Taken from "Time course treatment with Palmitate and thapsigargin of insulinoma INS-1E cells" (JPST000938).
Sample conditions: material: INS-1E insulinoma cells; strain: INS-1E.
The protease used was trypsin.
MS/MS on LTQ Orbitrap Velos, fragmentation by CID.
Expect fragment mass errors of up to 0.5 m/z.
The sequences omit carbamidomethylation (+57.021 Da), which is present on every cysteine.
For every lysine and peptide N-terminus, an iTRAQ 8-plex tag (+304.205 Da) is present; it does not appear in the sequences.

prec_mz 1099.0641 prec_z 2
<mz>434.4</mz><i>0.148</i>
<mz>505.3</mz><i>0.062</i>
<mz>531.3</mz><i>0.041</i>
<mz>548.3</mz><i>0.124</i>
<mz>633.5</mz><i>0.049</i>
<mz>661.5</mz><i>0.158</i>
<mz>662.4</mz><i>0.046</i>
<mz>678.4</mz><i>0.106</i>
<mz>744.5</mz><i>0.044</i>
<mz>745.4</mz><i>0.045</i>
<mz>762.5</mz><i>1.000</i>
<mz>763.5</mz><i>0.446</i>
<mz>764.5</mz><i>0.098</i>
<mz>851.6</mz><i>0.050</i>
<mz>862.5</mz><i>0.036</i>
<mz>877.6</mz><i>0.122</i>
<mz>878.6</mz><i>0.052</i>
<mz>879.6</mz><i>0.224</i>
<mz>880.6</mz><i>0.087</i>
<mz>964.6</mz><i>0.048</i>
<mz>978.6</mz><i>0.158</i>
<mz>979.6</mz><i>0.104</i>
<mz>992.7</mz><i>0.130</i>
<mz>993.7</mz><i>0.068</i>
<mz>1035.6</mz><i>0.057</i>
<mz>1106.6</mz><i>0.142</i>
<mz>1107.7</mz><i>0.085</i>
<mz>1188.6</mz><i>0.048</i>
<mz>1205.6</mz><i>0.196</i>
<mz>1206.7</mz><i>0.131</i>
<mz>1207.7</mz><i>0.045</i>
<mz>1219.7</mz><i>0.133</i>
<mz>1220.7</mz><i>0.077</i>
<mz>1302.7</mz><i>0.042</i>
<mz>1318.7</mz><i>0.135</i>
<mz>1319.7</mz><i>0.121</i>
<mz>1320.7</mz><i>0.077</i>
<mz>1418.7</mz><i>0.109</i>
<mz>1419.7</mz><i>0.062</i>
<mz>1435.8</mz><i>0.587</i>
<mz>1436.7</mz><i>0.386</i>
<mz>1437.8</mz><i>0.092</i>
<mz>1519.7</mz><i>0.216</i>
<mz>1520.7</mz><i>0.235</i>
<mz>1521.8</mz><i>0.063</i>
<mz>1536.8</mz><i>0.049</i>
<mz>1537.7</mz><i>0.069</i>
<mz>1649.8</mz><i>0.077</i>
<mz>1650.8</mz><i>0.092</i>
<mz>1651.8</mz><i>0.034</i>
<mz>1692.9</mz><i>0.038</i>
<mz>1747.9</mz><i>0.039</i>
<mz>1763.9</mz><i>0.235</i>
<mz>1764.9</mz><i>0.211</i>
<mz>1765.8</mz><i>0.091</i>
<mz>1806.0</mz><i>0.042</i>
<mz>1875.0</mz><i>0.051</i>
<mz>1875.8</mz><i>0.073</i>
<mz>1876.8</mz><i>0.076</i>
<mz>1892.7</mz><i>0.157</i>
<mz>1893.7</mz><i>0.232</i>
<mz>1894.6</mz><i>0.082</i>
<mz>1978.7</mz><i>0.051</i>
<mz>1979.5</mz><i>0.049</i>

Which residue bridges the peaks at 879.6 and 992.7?
The two peaks differ by 113.1; this matches leucine or isoleucine (L/I), residue mass 113.1.

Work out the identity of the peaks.
b1 at 434.4, y4 at 505.3, b2-NH3 at 531.3, b2 at 548.3, a3 at 633.5, b3 at 661.5, b3 13C at 662.4, y7-H2O at 744.5, y7-NH3 at 745.4, y7 at 762.5, y7 13C at 763.5, a4 at 851.6, b4-NH3 at 862.5, y8 at 877.6, y8 13C at 878.6, b4 at 879.6, b4 13C at 880.6, a5 at 964.6, y9 at 978.6, y9 13C at 979.6, b5 at 992.7, b5 13C at 993.7, b6 at 1106.6, b6 13C at 1107.7, y11-NH3 at 1188.6, y11 at 1205.6, y11 13C at 1206.7, b7 at 1219.7, b7 13C at 1220.7, b8-H2O at 1302.7, y12 at 1318.7, y12 13C at 1319.7, b8 at 1320.7, b9-NH3 at 1418.7, b9-NH3 13C at 1419.7, b9 at 1435.8, b9 13C at 1436.7, y13-NH3 at 1519.7, y13-NH3 13C at 1520.7, y13 at 1536.8, y14 at 1649.8, y14 13C at 1650.8, b12 at 1692.9, y15 at 1763.9, y15 13C at 1764.9, b13 at 1806.0

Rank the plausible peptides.
ENLW(diox)LNLTDGSILCGR 0.90